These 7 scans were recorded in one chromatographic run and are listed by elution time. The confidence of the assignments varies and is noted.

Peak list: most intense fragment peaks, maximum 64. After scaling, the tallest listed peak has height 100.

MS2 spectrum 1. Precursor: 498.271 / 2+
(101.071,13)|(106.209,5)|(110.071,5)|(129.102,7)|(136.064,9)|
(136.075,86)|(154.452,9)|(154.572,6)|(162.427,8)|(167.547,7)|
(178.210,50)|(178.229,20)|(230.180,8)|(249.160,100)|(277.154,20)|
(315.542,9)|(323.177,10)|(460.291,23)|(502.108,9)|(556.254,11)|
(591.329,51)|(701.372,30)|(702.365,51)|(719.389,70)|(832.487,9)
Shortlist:
- YLQMK[GG]AK [80%]
- YLQMKAK[GG] [20%]
The fragments leave the site open.
Fragment annotation for the first candidate:
(101.071,13) imm(Q)|(106.209,5) n/a|(110.071,5) n/a|(129.102,7) y1-H2O|(136.064,9) n/a|
(136.075,86) imm(Y)|(154.452,9) n/a|(154.572,6) n/a|(162.427,8) n/a|(167.547,7) n/a|
(178.210,50) n/a|(178.229,20) n/a|(230.180,8) n/a|(249.160,100) a2|(277.154,20) b2|
(315.542,9) n/a|(323.177,10) n/a|(460.291,23) y3|(502.108,9) n/a|(556.254,11) n/a|
(591.329,51) y4|(701.372,30) n/a|(702.365,51) y5-NH3|(719.389,70) y5|(832.487,9) y6

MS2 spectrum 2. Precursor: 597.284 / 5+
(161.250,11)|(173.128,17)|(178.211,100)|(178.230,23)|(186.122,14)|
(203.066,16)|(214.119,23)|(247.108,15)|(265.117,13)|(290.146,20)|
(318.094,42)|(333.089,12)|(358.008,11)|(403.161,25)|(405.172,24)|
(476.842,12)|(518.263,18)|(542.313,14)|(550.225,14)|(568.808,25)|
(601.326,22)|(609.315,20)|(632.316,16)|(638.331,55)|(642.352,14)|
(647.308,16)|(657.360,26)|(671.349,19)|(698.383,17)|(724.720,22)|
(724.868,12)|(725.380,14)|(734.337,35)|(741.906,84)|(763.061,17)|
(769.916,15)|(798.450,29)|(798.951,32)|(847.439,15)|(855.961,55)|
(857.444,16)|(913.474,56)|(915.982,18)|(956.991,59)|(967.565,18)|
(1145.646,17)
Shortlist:
- EYQFC[Carbamidomethyl]DGAVSDDLSIHSKQIEGNKK[GG] [50%]
- EYQFC[Carbamidomethyl]DGAVSDDLSIHSKQIEGNK[GG]K [35%]
The fragments leave the site open.
Fragment annotation for the first candidate:
(161.250,11) n/a|(173.128,17) n/a|(178.211,100) n/a|(178.230,23) n/a|(186.122,14) n/a|
(203.066,16) int. SD|(214.119,23) n/a|(247.108,15) n/a|(265.117,13) a2|(290.146,20) n/a|
(318.094,42) int. SDD|(333.089,12) int. C[Carbamidomethyl]DG|(358.008,11) n/a|(403.161,25) b3-H2O|(405.172,24) n/a|
(476.842,12) n/a|(518.263,18) n/a|(542.313,14) n/a|(550.225,14) b4-H2O|(568.808,25) n/a|
(601.326,22) n/a|(609.315,20) y15^3|(632.316,16) n/a|(638.331,55) y16^3|(642.352,14) n/a|
(647.308,16) n/a|(657.360,26) n/a|(671.349,19) y17^3|(698.383,17) y11^2|(724.720,22) n/a|
(724.868,12) n/a|(725.380,14) n/a|(734.337,35) n/a|(741.906,84) y12^2|(763.061,17) n/a|
(769.916,15) n/a|(798.450,29) y13^2|(798.951,32) y13^2 isotope|(847.439,15) y14-NH3^2|(855.961,55) y14^2|
(857.444,16) n/a|(913.474,56) y15^2|(915.982,18) n/a|(956.991,59) y16^2|(967.565,18) n/a|
(1145.646,17) y9

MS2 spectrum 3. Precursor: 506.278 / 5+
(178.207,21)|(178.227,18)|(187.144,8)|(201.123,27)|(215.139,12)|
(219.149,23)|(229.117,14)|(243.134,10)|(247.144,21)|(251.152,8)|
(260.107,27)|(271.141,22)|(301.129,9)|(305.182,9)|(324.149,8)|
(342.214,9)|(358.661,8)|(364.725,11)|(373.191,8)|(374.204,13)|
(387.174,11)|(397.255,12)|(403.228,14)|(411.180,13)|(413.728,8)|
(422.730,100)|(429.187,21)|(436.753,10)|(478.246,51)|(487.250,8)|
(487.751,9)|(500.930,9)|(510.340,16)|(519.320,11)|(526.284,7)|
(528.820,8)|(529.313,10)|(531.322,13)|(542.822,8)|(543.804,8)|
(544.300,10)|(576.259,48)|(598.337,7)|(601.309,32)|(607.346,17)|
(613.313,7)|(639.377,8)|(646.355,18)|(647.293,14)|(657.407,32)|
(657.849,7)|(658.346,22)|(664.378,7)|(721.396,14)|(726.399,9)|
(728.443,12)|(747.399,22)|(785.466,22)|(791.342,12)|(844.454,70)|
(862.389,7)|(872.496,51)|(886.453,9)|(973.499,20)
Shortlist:
- VK[GG]TLTGKEIEIDIEPTDKVER [95%]
Modifications: a diglycine remnant of ubiquitin on K2
Fragment annotation:
(178.207,21) n/a|(178.227,18) n/a|(187.144,8) int. TL-CO|(201.123,27) int. ID-CO|(215.139,12) int. TL|
(219.149,23) n/a|(229.117,14) int. ID|(243.134,10) int. EI|(247.144,21) n/a|(251.152,8) n/a|
(260.107,27) n/a|(271.141,22) n/a|(301.129,9) n/a|(305.182,9) n/a|(324.149,8) n/a|
(342.214,9) b2|(358.661,8) n/a|(364.725,11) n/a|(373.191,8) n/a|(374.204,13) y6^2|
(387.174,11) n/a|(397.255,12) n/a|(403.228,14) y3|(411.180,13) n/a|(413.728,8) y7-H2O^2|
(422.730,100) y7^2|(429.187,21) n/a|(436.753,10) n/a|(478.246,51) y8-H2O^2|(487.250,8) y8^2|
(487.751,9) y8^2 isotope|(500.930,9) n/a|(510.340,16) n/a|(519.320,11) n/a|(526.284,7) n/a|
(528.820,8) n/a|(529.313,10) n/a|(531.322,13) y4|(542.822,8) b9^2|(543.804,8) y9^2|
(544.300,10) n/a|(576.259,48) n/a|(598.337,7) b10-H2O^2|(601.309,32) y10^2|(607.346,17) b10^2|
(613.313,7) n/a|(639.377,8) b5-H2O|(646.355,18) y5|(647.293,14) n/a|(657.407,32) n/a|
(657.849,7) y11^2|(658.346,22) n/a|(664.378,7) n/a|(721.396,14) b12^2|(726.399,9) n/a|
(728.443,12) n/a|(747.399,22) y6|(785.466,22) n/a|(791.342,12) n/a|(844.454,70) y7|
(862.389,7) n/a|(872.496,51) n/a|(886.453,9) n/a|(973.499,20) y8
Another precursor seems to contribute: HYQFASGAFLHIK (3+), giving b2 301.129, y3 397.255, b3 429.187, y4 510.340, b4 576.259, b5 647.293, y5 657.407, y6 728.443, y7 785.466, b8 862.389, y8 872.496

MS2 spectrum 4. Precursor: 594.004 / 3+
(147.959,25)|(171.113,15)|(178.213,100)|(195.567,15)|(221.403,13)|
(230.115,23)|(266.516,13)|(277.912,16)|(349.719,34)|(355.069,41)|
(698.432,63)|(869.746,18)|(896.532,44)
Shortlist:
- TQVELLEAPTPALK[GG]R [60%]
Fragment annotation:
(147.959,25) n/a|(171.113,15) n/a|(178.213,100) n/a|(195.567,15) n/a|(221.403,13) n/a|
(230.115,23) b2|(266.516,13) n/a|(277.912,16) n/a|(349.719,34) y5^2|(355.069,41) n/a|
(698.432,63) y5|(869.746,18) n/a|(896.532,44) y7

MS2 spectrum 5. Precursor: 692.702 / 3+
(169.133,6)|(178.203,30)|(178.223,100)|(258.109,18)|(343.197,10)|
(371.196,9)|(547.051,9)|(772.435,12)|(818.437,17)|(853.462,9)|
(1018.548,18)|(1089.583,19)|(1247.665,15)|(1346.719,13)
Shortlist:
- ADALYPVVSAASIC[Carbamidomethyl]AK[GG]VAR [90%]
Modifications: carbamidomethylation on C14 and a diglycine remnant of ubiquitin on K16
Fragment annotation:
(169.133,6) n/a|(178.203,30) n/a|(178.223,100) n/a|(258.109,18) b3|(343.197,10) a4|
(371.196,9) b4|(547.051,9) n/a|(772.435,12) n/a|(818.437,17) y6|(853.462,9) y15^2|
(1018.548,18) y8|(1089.583,19) y9|(1247.665,15) y11|(1346.719,13) y12

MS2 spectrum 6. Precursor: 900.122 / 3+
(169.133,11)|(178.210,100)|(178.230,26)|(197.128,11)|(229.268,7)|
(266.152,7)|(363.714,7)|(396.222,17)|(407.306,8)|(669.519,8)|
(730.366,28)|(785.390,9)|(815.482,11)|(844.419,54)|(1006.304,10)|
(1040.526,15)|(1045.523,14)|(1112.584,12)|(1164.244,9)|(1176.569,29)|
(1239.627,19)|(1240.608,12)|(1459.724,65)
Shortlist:
- K[GG]QSSEGIPVAQPSVMDDIEVWLR [90%]
Modifications: a diglycine remnant of ubiquitin on K1
Fragment annotation:
(169.133,11) int. PV-CO|(178.210,100) n/a|(178.230,26) n/a|(197.128,11) int. PV|(229.268,7) n/a|
(266.152,7) n/a|(363.714,7) n/a|(396.222,17) int. PVAQ|(407.306,8) n/a|(669.519,8) n/a|
(730.366,28) y12^2|(785.390,9) y13-H2O^2|(815.482,11) y6|(844.419,54) b7|(1006.304,10) n/a|
(1040.526,15) b9|(1045.523,14) y8|(1112.584,12) n/a|(1164.244,9) n/a|(1176.569,29) y9|
(1239.627,19) b11|(1240.608,12) n/a|(1459.724,65) y12

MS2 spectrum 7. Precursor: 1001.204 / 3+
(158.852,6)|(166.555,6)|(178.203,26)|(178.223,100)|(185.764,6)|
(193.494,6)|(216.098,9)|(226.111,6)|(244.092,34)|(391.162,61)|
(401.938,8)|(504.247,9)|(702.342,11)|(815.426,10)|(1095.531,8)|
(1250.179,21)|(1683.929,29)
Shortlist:
- NEFIPTNFEILPLEK[GG]EATPYPALIK [50%]
- NEFIPTNFEILPLEKEATPYPALIK[GG] [10%]
The fragments leave the site open.
Fragment annotation for the first candidate:
(158.852,6) n/a|(166.555,6) n/a|(178.203,26) n/a|(178.223,100) n/a|(185.764,6) n/a|
(193.494,6) n/a|(216.098,9) a2|(226.111,6) n/a|(244.092,34) b2|(391.162,61) b3|
(401.938,8) n/a|(504.247,9) b4|(702.342,11) b6|(815.426,10) n/a|(1095.531,8) n/a|
(1250.179,21) n/a|(1683.929,29) y14

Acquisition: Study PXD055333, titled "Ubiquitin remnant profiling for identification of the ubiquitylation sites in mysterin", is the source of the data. organism=Homo sapiens. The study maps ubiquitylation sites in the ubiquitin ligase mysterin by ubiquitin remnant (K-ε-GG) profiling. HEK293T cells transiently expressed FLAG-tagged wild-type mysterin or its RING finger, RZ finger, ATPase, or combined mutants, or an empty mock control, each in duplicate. Recorded for this sample: strain: HEK293T; material: cells; genotype: mysterin ATPase mutant (K2426A/K2775A) overexpression; extract: K-ε-GG ubiquitin remnant peptide enrichment. The sample was digested using trypsin. Spectra from Orbitrap Fusion Lumos, fragmentation method HCD.